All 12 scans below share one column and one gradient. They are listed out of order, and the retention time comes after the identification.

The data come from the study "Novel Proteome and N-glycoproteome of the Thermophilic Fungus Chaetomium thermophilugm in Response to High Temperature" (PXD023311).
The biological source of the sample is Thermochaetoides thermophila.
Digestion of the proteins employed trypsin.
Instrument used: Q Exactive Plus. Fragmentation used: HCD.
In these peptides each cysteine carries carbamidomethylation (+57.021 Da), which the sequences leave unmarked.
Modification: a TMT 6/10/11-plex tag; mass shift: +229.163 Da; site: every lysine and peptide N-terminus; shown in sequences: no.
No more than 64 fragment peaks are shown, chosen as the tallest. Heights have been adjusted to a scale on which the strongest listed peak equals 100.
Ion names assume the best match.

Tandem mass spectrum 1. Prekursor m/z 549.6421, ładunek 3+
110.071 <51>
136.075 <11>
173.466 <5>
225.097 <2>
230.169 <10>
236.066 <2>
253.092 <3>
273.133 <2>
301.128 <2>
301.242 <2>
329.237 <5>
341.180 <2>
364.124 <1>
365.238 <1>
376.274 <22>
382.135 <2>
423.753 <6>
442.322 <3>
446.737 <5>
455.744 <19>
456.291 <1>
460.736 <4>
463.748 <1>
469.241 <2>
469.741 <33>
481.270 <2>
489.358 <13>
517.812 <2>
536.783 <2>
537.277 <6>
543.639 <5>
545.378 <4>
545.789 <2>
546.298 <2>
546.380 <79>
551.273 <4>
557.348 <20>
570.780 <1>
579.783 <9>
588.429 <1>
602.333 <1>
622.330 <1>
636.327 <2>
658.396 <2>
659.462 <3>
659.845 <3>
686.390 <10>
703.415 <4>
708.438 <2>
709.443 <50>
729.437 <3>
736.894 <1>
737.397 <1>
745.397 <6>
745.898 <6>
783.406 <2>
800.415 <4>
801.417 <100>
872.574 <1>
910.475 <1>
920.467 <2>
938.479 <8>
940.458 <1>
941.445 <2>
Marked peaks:
- y(1) +K, 376.274
- y(2) +L, 489.358
- y(3) +G, 546.380
- y(4) +Y, 709.443
- y(5)^2 +H, 423.753
- y(6)^2 +D, 481.270
- y(7)^2 +E, 545.789
- y(9)^2 +LD, 659.845
- b(1) +V, 329.237
- b(2) +L, 442.322
- b(3) +D, 557.348
- b(4) +E, 686.390
- b(5) +D, 801.417
- b(6) +H, 938.479
- b(6)^2, 469.741
- b(7)^2 +Y, 551.273
- b(8)^2 +G, 579.783
- b(9)^2 +L, 636.327
- y(7)-18^2, 536.783
- y(7)-17^2, 537.277
- b(5)-18, 783.406
- b(6)-18, 920.467
- b(6)-18^2, 460.736
- b(8)-18^2, 570.780
- a(1), 301.242
- a(4), 658.396
- a(6), 910.475
- precursor-18^3, 543.639
- internal-DH-28, 225.097
- internal-DH, 253.092
- internal-HY-28, 273.133
- internal-HY, 301.128
- internal-EDH-18, 364.124
- internal-EDH, 382.135
- imm H, 110.071
- imm Y, 136.075
- tag ion, 230.169
Sequence: VLDEDHYGLK
Probability: 99%
Eluted at 19.3 min

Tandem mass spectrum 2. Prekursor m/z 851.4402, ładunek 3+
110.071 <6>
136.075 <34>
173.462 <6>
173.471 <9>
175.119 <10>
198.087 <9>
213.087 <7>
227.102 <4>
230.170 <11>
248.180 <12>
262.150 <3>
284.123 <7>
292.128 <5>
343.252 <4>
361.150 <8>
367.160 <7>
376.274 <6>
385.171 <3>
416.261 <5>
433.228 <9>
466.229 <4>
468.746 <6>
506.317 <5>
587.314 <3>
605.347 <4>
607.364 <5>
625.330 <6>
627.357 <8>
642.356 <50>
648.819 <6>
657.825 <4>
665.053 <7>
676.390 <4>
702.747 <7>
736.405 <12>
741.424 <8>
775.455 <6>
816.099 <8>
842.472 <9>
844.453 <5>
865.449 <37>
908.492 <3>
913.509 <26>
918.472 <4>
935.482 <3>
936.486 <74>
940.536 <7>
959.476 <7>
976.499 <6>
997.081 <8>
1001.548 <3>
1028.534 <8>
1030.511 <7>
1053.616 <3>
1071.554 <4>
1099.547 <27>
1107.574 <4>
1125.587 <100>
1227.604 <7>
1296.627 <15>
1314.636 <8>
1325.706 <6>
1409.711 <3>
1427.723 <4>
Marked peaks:
- y(1) +R, 175.119
- y(3) +IQ, 416.261
- y(5) +PE, 642.356
- y(6) +V, 741.424
- y(7) +T, 842.472
- y(8) +A, 913.509
- y(9) +D, 1028.534
- y(10) +P, 1125.587
- y(12) +SL, 1325.706
- b(1) +L, 343.252
- b(2) +Y, 506.317
- b(3) +T, 607.364
- b(4) +E, 736.405
- b(5) +E, 865.449
- b(6) +A, 936.486
- b(7) +Y, 1099.547
- b(8) +Q, 1227.604
- b(9) +S, 1314.636
- b(10) +L, 1427.723
- y(5)-17, 625.330
- y(10)-18, 1107.574
- b(6)-18, 918.472
- b(9)-18, 1296.627
- b(10)-18, 1409.711
- a(6), 908.492
- a(7), 1071.554
- internal-PD, 213.087
- internal-PE, 227.102
- internal-PDA, 284.123
- internal-YQ, 292.128
- internal-PDAT, 385.171
- imm Y, 136.075
- tag ion, 230.170
Sequence: LYTEEAYQSLPDATVPEIQR
Probability: 99%
Eluted at 27.3 min

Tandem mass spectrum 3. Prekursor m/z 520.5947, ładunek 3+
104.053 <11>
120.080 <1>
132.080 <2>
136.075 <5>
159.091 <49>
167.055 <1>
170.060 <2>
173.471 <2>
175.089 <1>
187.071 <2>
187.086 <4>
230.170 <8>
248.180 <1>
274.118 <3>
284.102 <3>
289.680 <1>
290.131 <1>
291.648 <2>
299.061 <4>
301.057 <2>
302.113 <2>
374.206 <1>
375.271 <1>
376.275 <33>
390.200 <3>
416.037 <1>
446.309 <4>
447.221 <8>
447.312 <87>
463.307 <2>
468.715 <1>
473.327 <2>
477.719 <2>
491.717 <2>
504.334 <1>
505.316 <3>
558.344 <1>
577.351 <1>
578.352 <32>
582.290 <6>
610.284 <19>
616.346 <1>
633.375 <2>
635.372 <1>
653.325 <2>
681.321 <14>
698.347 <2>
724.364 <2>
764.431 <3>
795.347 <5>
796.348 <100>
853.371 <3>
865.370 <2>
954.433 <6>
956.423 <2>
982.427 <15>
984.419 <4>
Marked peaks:
- y(1) +K, 376.275
- y(2) +A, 447.312
- y(3) +M, 578.352
- y(3)^2, 289.680
- y(4) +W, 764.431
- b(1) +C, 390.200
- b(2) +G, 447.221
- b(3) +Y, 610.284
- b(4) +A, 681.321
- b(5) +D, 796.348
- b(6) +W, 982.427
- y(4)-17^2, 374.206
- a(3), 582.290
- a(4), 653.325
- a(6), 954.433
- internal-AD, 187.071
- internal-DW-28, 274.118
- internal-DW, 302.113
- imm M, 104.053
- imm Y, 136.075
- imm W, 159.091
- tag ion, 230.170
Sequence: CGYADWMAK
Probability: 99%
Eluted at 24.6 min

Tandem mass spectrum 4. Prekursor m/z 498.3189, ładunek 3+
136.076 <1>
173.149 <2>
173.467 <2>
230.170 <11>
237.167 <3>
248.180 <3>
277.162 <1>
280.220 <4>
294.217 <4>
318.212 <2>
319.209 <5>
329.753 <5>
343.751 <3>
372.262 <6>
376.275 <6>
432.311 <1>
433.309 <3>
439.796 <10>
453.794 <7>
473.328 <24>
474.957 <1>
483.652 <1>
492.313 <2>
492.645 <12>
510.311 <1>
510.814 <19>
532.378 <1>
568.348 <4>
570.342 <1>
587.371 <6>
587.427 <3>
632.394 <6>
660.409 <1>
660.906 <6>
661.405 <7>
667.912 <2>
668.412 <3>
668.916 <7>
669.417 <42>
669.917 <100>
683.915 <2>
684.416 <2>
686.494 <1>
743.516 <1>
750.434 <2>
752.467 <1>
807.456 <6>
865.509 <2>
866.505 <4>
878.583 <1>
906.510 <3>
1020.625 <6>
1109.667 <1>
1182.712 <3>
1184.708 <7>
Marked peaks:
- y(1) +K, 376.275
- y(2) +P, 473.328
- y(2)^2, 237.167
- y(3) +N, 587.371
- y(4) +Y, 750.434
- y(5) +G, 807.456
- b(1) +K, 587.427
- b(1)^2, 294.217
- b(2) +V, 686.494
- b(2)^2, 343.751
- b(3) +G, 743.516
- b(3)^2, 372.262
- b(4)^2 +Y, 453.794
- b(5) +N, 1020.625
- b(5)^2, 510.814
- y(3)-17, 570.342
- precursor-18^3, 492.313
- precursor-17^3, 492.645
- imm Y, 136.076
- tag ion, 230.170
Sequence: KVGYNPK
Probability: 99%
Eluted at 11.9 min

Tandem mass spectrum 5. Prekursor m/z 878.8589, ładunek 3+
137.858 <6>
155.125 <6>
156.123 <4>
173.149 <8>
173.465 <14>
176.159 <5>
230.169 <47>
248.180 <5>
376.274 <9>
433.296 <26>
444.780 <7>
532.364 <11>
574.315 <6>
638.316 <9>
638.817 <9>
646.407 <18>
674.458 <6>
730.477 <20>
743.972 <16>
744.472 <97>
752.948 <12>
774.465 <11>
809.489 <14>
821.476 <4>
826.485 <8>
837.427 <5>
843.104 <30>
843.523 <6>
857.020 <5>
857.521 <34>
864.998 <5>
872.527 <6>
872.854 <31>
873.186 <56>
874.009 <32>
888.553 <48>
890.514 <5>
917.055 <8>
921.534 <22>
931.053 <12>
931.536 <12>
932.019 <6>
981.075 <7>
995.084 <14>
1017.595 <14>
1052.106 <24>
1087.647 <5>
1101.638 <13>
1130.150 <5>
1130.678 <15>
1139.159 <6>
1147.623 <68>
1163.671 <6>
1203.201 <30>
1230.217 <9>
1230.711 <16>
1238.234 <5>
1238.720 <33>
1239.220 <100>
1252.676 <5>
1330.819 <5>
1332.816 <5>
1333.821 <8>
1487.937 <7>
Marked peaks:
- y(1) +K, 376.274
- y(2) +G, 433.296
- y(3) +V, 532.364
- y(4) +N, 646.407
- y(5) +Q, 774.465
- y(6) +F, 921.534
- y(8) +PE, 1147.623
- y(8)^2, 574.315
- y(9)^2 +K, 752.948
- y(10)^2 +L, 809.489
- y(11)^2 +E, 874.009
- b(2) +SK, 674.458
- b(4) +VD, 888.553
- b(4)^2, 444.780
- b(5) +E, 1017.595
- b(6) +L, 1130.678
- b(7) +K, 1487.937
- b(7)^2, 744.472
- b(9)^2 +PE, 857.521
- b(10)^2 +F, 931.053
- b(11)^2 +Q, 995.084
- b(12)^2 +N, 1052.106
- b(13)^2 +V, 1101.638
- b(14)^2 +G, 1130.150
- y(11)-18^2, 864.998
- precursor-18^3, 872.854
- precursor-17^3, 873.186
- tag ion, 230.169
Sequence: SKVDELKPEFQNVGK
Probability: 99%
Eluted at 20.4 min

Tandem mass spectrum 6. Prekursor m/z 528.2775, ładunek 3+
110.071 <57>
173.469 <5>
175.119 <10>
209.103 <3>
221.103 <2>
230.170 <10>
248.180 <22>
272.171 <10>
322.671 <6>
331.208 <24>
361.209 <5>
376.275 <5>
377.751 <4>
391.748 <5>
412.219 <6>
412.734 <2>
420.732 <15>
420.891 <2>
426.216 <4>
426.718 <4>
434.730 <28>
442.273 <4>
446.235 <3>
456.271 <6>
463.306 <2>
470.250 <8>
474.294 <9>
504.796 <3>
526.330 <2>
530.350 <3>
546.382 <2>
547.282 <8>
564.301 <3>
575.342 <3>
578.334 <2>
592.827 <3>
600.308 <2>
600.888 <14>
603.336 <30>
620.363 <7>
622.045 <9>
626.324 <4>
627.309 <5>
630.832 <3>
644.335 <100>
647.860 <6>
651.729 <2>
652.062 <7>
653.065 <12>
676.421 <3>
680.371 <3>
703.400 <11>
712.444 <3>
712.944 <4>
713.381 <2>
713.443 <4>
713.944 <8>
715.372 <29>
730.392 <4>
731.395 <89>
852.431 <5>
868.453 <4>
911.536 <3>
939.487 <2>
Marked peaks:
- y(1) +R, 175.119
- y(3) +GV, 331.208
- y(4) +D, 446.235
- y(5) +T, 547.282
- y(6) +P, 644.335
- y(6)^2, 322.671
- y(7) +A, 715.372
- y(8) +H, 852.431
- y(8)^2, 426.718
- b(1) +M, 361.209
- b(2) +I, 474.294
- b(3) +E, 603.336
- b(4) +Q, 731.395
- b(5) +H, 868.453
- b(5)^2, 434.730
- b(6) +A, 939.487
- b(6)^2, 470.250
- y(6)-18, 626.324
- y(6)-17, 627.309
- b(4)-18, 713.381
- b(5)-17^2, 426.216
- a(3), 575.342
- a(4), 703.400
- internal-HA, 209.103
- imm H, 110.071
- tag ion, 230.170
Sequence: MIEQHAPTDGVR
Probability: 99%
Eluted at 11.6 min

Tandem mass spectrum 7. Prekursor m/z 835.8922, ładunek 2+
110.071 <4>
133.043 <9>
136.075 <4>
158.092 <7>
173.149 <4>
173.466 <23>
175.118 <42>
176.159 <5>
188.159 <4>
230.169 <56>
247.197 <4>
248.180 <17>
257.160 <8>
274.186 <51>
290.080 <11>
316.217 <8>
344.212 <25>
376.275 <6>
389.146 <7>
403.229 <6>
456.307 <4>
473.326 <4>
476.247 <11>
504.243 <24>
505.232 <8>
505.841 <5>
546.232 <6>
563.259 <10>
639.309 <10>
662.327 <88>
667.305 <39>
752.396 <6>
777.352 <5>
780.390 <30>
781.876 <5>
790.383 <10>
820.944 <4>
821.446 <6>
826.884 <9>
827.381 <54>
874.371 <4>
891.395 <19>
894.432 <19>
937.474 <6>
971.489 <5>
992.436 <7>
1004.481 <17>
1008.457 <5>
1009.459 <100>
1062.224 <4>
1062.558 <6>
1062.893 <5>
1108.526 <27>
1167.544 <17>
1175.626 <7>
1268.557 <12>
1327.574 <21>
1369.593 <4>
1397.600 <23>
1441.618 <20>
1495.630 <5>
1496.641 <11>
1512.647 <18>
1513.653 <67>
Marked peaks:
- y(1) +R, 175.118
- y(2) +V, 274.186
- y(3) +E, 403.229
- y(4) +C, 563.259
- y(5) +V, 662.327
- y(6) +D, 777.352
- y(7) +N, 891.395
- y(8) +I, 1004.481
- y(9) +Y, 1167.544
- y(10) +C, 1327.574
- b(1) +N, 344.212
- b(2) +C, 504.243
- b(3) +Y, 667.305
- b(4) +I, 780.390
- b(5) +N, 894.432
- b(6) +D, 1009.459
- b(7) +V, 1108.526
- b(8) +C, 1268.557
- b(9) +E, 1397.600
- y(1)-17, 158.092
- y(2)-17, 257.160
- y(4)-17, 546.232
- y(7)-17, 874.371
- b(6)-17, 992.436
- a(1), 316.217
- a(2), 476.247
- a(3), 639.309
- a(4), 752.396
- precursor-18^2, 826.884
- precursor-17^2, 827.381
- internal-CE, 290.080
- internal-VCE, 389.146
- imm C(cam), 133.043
- imm Y, 136.075
- tag ion, 230.169
Sequence: NCYINDVCEVR
Probability: 99%
Eluted at 18.7 min

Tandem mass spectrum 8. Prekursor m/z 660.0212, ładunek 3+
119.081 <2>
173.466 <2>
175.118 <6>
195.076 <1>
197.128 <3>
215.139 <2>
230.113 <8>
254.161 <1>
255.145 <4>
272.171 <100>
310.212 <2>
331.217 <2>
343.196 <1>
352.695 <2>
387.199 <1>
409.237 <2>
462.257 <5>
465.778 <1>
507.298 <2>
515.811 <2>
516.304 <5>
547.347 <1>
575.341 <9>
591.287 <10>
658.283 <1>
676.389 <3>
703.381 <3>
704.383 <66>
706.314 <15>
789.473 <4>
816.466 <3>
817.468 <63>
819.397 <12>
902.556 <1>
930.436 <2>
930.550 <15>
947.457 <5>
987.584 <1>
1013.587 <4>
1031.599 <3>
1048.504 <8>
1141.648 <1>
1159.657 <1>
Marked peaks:
- y(1) +R, 175.118
- y(2) +P, 272.171
- y(3) +D, 387.199
- y(5) +GF, 591.287
- y(6) +D, 706.314
- y(7) +L, 819.397
- y(8) +Q, 947.457
- y(9) +T, 1048.504
- b(1) +T, 331.217
- b(2) +M, 462.257
- b(3) +L, 575.341
- b(4) +E, 704.383
- b(5) +L, 817.468
- b(6) +I, 930.550
- b(7) +T, 1031.599
- b(8) +Q, 1159.657
- y(2)-18, 254.161
- y(2)-17, 255.145
- y(8)-17, 930.436
- b(7)-18, 1013.587
- b(8)-18, 1141.648
- a(3), 547.347
- a(4), 676.389
- a(5), 789.473
- a(6), 902.556
- internal-IT-18, 197.128
- internal-IT, 215.139
- internal-TQ, 230.113
- internal-ITQ, 343.196
Sequence: TMLELITQLDGFDPR
Probability: 99%
Eluted at 36.4 min

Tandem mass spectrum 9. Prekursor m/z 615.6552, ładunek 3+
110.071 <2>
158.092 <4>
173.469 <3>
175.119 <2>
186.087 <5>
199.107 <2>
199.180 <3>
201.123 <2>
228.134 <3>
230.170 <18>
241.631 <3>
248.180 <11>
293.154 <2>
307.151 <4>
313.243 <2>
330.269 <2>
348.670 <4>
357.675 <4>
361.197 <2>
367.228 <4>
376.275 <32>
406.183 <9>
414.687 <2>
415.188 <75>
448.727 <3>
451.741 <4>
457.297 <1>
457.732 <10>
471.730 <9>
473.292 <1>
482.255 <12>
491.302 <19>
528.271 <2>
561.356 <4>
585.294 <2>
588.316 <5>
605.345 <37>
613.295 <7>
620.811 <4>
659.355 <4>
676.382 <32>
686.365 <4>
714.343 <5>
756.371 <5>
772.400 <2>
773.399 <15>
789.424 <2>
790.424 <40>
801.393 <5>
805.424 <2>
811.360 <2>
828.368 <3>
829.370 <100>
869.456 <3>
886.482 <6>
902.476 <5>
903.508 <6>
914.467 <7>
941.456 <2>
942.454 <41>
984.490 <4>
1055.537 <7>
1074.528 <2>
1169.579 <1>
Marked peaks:
- y(1) +K, 376.275
- y(2) +D, 491.302
- y(3) +N, 605.345
- y(4) +A, 676.382
- y(5) +N, 790.424
- y(6) +I, 903.508
- b(1) +H, 367.228
- b(2) +D, 482.255
- b(2)^2, 241.631
- b(3) +M, 613.295
- b(3)^2, 307.151
- b(4) +T, 714.343
- b(4)^2, 357.675
- b(5) +D, 829.370
- b(5)^2, 415.188
- b(6) +I, 942.454
- b(6)^2, 471.730
- b(7) +I, 1055.537
- b(7)^2, 528.271
- b(8) +N, 1169.579
- b(8)^2, 585.294
- b(9)^2 +A, 620.811
- y(2)-18, 473.292
- y(3)-17, 588.316
- y(4)-17, 659.355
- y(5)-17, 773.399
- y(6)-17, 886.482
- b(4)-18^2, 348.670
- b(5)-18, 811.360
- b(5)-18^2, 406.183
- internal-NA-28, 158.092
- internal-NA, 186.087
- internal-IN, 228.134
- imm H, 110.071
- tag ion, 230.170
Sequence: HDMTDIINANDK
Probability: 99%
Eluted at 18.5 min

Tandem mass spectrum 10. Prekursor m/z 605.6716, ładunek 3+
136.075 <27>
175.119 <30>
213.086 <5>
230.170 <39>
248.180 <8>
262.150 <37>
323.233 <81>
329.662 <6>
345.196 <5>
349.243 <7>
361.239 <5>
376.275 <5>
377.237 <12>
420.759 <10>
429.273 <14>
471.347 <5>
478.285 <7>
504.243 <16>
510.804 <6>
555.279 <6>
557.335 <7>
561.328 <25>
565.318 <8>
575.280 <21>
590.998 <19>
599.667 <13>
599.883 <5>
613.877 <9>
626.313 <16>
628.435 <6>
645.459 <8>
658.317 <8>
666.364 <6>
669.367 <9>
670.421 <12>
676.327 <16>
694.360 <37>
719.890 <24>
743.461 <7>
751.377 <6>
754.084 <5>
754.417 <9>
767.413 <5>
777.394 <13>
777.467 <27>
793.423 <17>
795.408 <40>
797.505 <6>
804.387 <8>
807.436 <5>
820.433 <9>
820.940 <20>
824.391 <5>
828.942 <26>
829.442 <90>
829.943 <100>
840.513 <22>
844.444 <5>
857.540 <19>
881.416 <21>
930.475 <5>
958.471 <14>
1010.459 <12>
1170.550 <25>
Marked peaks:
- y(1) +R, 175.119
- y(3) +LK, 645.459
- y(3)^2, 323.233
- y(5) +PD, 857.540
- y(5)^2, 429.273
- y(6)^2 +Y, 510.804
- y(7)^2 +T, 561.328
- y(9)^2 +SE, 669.367
- y(10)^2 +T, 719.890
- b(1) +F, 377.237
- b(2) +T, 478.285
- b(3) +S, 565.318
- b(4) +E, 694.360
- b(5) +T, 795.408
- b(6) +Y, 958.471
- b(8) +PD, 1170.550
- y(3)-17, 628.435
- y(4)-17, 743.461
- y(5)-17, 840.513
- y(5)-17^2, 420.759
- b(5)-18, 777.394
- a(1), 349.243
- a(4), 666.364
- a(5), 767.413
- a(6), 930.475
- precursor-18^3, 599.667
- internal-PD, 213.086
- internal-LK, 471.347
- imm Y, 136.075
- tag ion, 230.170
Sequence: FTSETYPDLKR
Probability: 99%
Eluted at 19.0 min

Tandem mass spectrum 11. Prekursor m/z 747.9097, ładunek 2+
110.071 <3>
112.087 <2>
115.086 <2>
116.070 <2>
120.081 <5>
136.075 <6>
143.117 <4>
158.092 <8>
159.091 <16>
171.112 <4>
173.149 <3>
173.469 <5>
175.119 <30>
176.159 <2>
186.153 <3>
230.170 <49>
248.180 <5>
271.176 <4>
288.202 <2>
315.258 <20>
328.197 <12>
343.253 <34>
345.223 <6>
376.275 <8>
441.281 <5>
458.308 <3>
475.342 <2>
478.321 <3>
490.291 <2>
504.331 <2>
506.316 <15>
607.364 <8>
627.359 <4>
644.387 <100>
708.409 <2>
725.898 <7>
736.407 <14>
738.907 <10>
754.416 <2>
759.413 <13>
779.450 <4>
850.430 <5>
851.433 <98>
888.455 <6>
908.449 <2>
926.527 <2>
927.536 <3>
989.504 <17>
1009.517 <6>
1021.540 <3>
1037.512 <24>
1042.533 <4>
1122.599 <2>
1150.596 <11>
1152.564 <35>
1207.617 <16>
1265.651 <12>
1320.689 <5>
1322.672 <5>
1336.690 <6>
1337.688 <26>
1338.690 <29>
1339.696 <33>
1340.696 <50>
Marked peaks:
- y(1) +R, 175.119
- y(2) +L, 288.202
- y(3) +G, 345.223
- y(4) +L, 458.308
- y(5) +W, 644.387
- y(6) +D, 759.413
- y(7) +E, 888.455
- y(8) +T, 989.504
- y(9) +Y, 1152.564
- b(1) +L, 343.253
- b(2) +Y, 506.316
- b(3) +T, 607.364
- b(4) +E, 736.407
- b(5) +D, 851.433
- b(6) +W, 1037.512
- b(7) +L, 1150.596
- b(8) +G, 1207.617
- b(9) +L, 1320.689
- y(1)-17, 158.092
- y(2)-17, 271.176
- y(3)-17, 328.197
- y(4)-17, 441.281
- y(5)-17, 627.359
- a(1), 315.258
- a(2), 478.321
- a(4), 708.409
- a(6), 1009.517
- a(7), 1122.599
- precursor-18^2, 738.907
- internal-LG-28, 143.117
- internal-LG, 171.112
- imm R-17, 112.087
- imm Y, 136.075
- imm W, 159.091
- tag ion, 230.170
Sequence: LYTEDWLGLR
Probability: 99%
Eluted at 32.3 min

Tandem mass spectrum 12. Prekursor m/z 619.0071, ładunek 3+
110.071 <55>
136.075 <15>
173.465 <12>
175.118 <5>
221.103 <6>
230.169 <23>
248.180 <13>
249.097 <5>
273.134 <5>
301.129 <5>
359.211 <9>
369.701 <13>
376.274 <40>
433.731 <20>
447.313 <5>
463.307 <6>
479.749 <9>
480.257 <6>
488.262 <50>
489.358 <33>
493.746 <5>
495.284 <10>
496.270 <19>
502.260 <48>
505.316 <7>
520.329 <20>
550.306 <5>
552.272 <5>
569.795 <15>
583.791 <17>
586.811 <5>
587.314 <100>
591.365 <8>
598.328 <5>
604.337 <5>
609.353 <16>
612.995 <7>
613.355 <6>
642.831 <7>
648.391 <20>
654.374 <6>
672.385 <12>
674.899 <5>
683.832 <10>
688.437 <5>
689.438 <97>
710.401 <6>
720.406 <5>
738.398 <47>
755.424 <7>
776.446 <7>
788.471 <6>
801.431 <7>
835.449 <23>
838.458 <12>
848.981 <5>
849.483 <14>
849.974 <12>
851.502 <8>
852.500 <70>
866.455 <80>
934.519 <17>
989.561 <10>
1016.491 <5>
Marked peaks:
- y(1) +K, 376.274
- y(2) +L, 489.358
- y(4) +AE, 689.438
- y(5) +Y, 852.500
- y(6) +H, 989.561
- y(6)^2, 495.284
- b(1) +E, 359.211
- b(2) +H, 496.270
- b(3) +L, 609.353
- b(4) +E, 738.398
- b(4)^2, 369.701
- b(5) +Q, 866.455
- b(5)^2, 433.731
- b(6)^2 +H, 502.260
- b(7)^2 +Y, 583.791
- b(9)^2 +AE, 683.832
- y(7)-18^2, 550.306
- b(6)-17^2, 493.746
- a(4), 710.401
- a(5), 838.458
- internal-HY-28, 273.134
- internal-HY, 301.129
- imm H, 110.071
- imm Y, 136.075
- tag ion, 230.169
Sequence: EHLEQHYAELK
Probability: 99%
Eluted at 13.6 min